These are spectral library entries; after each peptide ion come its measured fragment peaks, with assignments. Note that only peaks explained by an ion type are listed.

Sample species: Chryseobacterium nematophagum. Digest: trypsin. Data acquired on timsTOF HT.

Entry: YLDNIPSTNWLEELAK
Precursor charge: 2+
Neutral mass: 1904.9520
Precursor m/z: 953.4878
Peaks
277.151, Intensität 5 "b(2)"
343.163, Intensität 11 "int(LDN)"
392.179, Intensität 7 "b(3)"
456.249, Intensität 6 "int(LDNI)"
460.275, Intensität 5 "y(4)"
478.231, Intensität 9 "a(4)"
489.202, Intensität 5 "b(4)-NH3"
506.225, Intensität 38 "b(4)"
589.320, Intensität 5 "y(5)"
591.312, Intensität 57 "a(5)"
602.283, Intensität 30 "b(5)-NH3"
619.311, Intensität 74 "b(5)"
644.336, Intensität 7 "y(11) 2+"
699.343, Intensität 2 "b(6)-NH3"
702.401, Intensität 5 "y(6)"
1002.532, Intensität 4 "y(8)"
1103.581, Intensität 4 "y(9)"
1190.610, Intensität 6 "y(10)"
1287.658, Intensität 100 "y(11)"
1400.744, Intensität 8 "y(12)"
1742.900, Intensität 5 "y(15)"
1905.963, Intensität 88 "precursor"
END
Probability: 0.99

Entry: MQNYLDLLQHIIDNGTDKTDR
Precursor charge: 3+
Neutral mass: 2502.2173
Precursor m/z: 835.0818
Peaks
260.108, Intensität 7 "b(2)"
374.146, Intensität 7 "b(3)"
509.222, Intensität 4 "a(4)"
537.217, Intensität 8 "b(4)"
634.326, Intensität 3 "y(5)"
650.292, Intensität 3 "b(5)"
692.847, Intensität 7 "y(12) 2+"
765.324, Intensität 4 "b(6)"
829.085, Intensität 7 "precursor-H2O 3+"
878.399, Intensität 2 "b(7)"
906.431, Intensität 11 "y(8)"
1021.458, Intensität 3 "y(9)"
1134.543, Intensität 5 "y(10)"
1351.674, Intensität 3 "b(11)-H2O"
1512.748, Intensität 9 "y(13)"
1625.829, Intensität 10 "y(14)"
1738.918, Intensität 12 "y(15)"
1853.939, Intensität 24 "y(16)"
1869.919, Intensität 3 "b(16)"
1950.004, Intensität 2 "y(17)-NH3"
1967.020, Intensität 36 "y(17)"
2130.094, Intensität 29 "y(18)"
2226.133, Intensität 4 "y(19)-H2O"
2227.092, Intensität 5 "y(19)-NH3"
2244.127, Intensität 100 "y(19)"
2354.169, Intensität 18 "y(20)-H2O"
2372.193, Intensität 25 "y(20)"
END
Probability: 0.99